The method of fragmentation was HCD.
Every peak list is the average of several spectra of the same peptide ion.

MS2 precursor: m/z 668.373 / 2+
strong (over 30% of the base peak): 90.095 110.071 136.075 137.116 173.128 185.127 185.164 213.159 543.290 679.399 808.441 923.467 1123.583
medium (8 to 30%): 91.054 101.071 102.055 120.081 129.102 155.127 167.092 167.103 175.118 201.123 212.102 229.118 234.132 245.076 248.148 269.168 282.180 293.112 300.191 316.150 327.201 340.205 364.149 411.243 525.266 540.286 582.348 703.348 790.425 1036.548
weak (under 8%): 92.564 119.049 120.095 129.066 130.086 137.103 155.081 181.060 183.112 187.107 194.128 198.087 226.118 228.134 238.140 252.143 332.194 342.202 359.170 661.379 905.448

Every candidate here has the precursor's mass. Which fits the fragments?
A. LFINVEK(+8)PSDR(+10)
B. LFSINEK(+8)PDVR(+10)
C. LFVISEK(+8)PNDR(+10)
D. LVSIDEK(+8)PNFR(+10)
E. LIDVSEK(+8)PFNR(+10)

Choice D, LVSIDEK(+8)PNFR(+10). Counting the matched b and y ions gives 1 for A, 1 for B, 1 for C, 11 for D and 6 for E.

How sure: secure
Matched peaks:
185.127 y1
332.194 y2
543.290 y4
679.399 y5
340.205 y5++
808.441 y6
923.467 y7
1036.548 y8
1123.583 y9
213.159 b2
300.191 b3
790.425 y6-H2O
282.180 b3-H2O
185.164 a2
173.128 internal-SI-CO
183.112 internal-SI-H2O
187.107 internal-VS
201.123 internal-SI
212.102 internal-PN
229.118 internal-ID
245.076 internal-DE
316.150 internal-SID
359.170 internal-PNF
102.055 immonium E
120.081 immonium F